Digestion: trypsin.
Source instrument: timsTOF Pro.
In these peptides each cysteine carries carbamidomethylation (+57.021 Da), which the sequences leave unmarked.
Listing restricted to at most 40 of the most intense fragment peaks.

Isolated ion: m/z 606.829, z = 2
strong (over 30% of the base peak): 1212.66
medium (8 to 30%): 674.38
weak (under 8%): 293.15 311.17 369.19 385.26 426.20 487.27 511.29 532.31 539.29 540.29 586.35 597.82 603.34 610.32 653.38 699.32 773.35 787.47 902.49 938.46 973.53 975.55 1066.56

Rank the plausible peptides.
[-17.0265]-QKADLAAEQKK [highly likely, 90%]

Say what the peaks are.
532.31 = y_4; 603.34 = y_5; 674.38 = y_6; 787.47 = y_7; 902.49 = y_8; 973.53 = y_9; 487.27 = y_9^2+; 311.17 = b_3; 426.20 = b_4; 539.29 = b_5; 610.32 = b_6; 938.46 = b_9; 1066.56 = b_10; 511.29 = a_5; 597.82 = p-H2O^2+; 1212.66 = p

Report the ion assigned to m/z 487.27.
m/z 487.27, ion y_9^2+, the last 9 residues (ADLAAEQKK), charge 2+.